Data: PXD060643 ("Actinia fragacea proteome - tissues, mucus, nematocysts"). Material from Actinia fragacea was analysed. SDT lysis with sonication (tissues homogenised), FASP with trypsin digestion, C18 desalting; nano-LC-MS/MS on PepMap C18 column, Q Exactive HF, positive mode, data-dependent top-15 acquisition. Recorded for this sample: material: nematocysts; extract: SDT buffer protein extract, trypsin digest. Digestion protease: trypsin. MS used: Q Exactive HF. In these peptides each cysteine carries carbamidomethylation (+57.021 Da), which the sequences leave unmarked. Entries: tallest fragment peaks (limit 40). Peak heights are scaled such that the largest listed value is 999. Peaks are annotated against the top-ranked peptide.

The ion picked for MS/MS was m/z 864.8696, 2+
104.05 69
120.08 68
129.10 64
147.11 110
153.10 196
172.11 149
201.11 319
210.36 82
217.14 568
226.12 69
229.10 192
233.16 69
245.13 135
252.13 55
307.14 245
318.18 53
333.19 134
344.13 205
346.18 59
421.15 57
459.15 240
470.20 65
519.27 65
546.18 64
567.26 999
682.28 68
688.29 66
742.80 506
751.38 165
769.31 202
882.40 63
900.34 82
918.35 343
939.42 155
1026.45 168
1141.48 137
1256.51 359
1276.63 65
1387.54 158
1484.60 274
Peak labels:
immonium M	104.05
y1-H2O	129.10
y1	147.11
int. PM-CO	201.11
a2	217.14
int. PM	229.10
b2	245.13
y2	307.14
int. PMD	344.13
int. PYC	421.15
int. PMDD	459.15
y3	470.20
int. PMDDS	546.18
y4	567.26
y5	682.28
y13²⁺	742.80
y6	769.31
y7	882.40
y8	939.42
y9	1026.45
y10	1141.48
y11	1256.51
y12	1387.54
y13	1484.60
Top hit: MIPMDDSGLSDPYCK
Estimated probability: 0.99
Theoretical neutral mass: 1727.7205 Da; Precursor mass error: +2.4 ppm; Intensity explained: 76%; Bond coverage: 13 of 14; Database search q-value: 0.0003; From protein: Multiple C2 and transmembrane domain-containing protein 1-like isoform X1 (LOC116295532, A0A6P8HV89); Location: 267-281; Residues whose order the peaks leave open: M1-I2